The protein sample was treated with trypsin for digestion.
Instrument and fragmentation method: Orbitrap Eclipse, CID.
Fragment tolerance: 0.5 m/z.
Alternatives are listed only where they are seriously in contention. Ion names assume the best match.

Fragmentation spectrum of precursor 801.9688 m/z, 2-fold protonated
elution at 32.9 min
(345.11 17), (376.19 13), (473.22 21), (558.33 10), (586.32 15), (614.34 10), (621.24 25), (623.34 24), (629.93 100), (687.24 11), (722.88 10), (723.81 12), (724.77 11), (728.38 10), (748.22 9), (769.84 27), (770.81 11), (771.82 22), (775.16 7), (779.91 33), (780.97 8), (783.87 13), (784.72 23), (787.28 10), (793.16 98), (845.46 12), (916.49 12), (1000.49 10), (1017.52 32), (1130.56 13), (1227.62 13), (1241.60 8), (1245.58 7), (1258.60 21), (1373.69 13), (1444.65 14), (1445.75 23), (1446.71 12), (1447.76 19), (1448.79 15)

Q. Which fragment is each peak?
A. 629.93 y10++; 793.16 precursor-H2O++; 1017.52 y8; 473.22 b2; 1258.60 y10; 345.11 b1; 586.32 b3 or y3-NH3; 1227.62 b10; 376.19 y1; 1130.56 y9; 845.46 y6; 916.49 y7; 687.24 b4; 558.33 a3; 1000.49 b8; 614.34 b10++; 1241.60 y10-NH3

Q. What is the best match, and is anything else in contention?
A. (tmt)-DQITAGNAARK(tmt)
Assignment confidence: almost certain

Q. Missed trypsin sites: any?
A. Uncut after R10; total 1.

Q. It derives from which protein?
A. Bifunctional phosphoribosylaminoimidazole carboxylase/phosphoribosylaminoimidazole succinocarboxamide synthetase (Paics, Q9DCL9), residues 37 to 47.

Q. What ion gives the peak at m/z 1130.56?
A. m/z 1130.56, ion y9, the last 9 residues (ITAGNAARK), charge 1+.

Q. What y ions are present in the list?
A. y1, y6, y7, y8, y9 and y10.